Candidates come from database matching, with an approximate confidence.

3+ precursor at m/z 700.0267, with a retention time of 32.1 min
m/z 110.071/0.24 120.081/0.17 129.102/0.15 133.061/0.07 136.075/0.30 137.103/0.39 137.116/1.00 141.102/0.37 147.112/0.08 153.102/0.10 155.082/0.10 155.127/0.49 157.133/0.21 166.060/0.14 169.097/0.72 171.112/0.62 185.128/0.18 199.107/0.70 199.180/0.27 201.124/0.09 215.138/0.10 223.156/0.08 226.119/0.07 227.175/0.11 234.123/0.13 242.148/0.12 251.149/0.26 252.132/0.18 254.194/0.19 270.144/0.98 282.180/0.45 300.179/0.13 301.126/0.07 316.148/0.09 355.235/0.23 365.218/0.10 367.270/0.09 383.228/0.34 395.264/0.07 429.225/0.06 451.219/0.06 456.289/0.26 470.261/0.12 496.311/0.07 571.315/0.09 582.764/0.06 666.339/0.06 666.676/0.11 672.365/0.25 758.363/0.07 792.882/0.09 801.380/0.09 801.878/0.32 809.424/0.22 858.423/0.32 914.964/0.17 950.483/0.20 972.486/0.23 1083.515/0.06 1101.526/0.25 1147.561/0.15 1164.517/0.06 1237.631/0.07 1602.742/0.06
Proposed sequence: TPALISDYK[Label:13C(6)15N(2)]EYHTDTTVK[Label:13C(6)15N(2)], probability 0.99
Molecular formula: C81[13C]12H144N18[15N]4O32 | Calculated mass: 2097.0601 Da | Error: -0.9 ppm | Share of listed intensity explained: 81% | Backbone bonds with an ion: 15 of 17 | Neutral mass: 2097.058 Da | Order not shown by the fragments: D7-Y8
Matched peaks:
110.071	imm. H
136.075	imm. Y
137.116	y1-H2O
141.102	internal PA-CO
155.127	y1
157.133	internal AL-CO
169.097	internal PA
171.112	a2
185.128	internal AL
199.107	b2
199.180	internal LI-CO
201.124	internal IS
227.175	internal LI
242.148	a3
252.132	b3-H2O
254.194	y2
270.144	b3
282.180	internal PAL
300.179	internal YK[Label:13C(6)15N(2)]
301.126	internal YH
316.148	internal ISD
355.235	a4
365.218	b4-H2O
383.228	b4
395.264	internal PALI
456.289	y4
496.311	b5
571.315	y5
666.339	y17+++
666.676	y17+++ M+1
672.365	y6
758.363	y12++
792.882	y13-H2O++
801.878	y13++
809.424	y7
858.423	y14++
914.964	y15++
950.483	y16++
972.486	y8
1083.515	y9-H2O
1101.526	y9
1237.631	y10
1602.742	y13

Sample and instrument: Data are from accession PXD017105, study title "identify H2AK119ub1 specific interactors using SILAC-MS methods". The material is from Homo sapiens. Experimental condition: strain: HEK293T; material: nuclear extract pull-down; extract: mononucleosome pull-down, in-gel digest; bait: H2AK119ub1 mononucleosome and unmodified H2A mononucleosome mixed. Protease: trypsin. Which instrument and fragmentation? Q Exactive and HCD.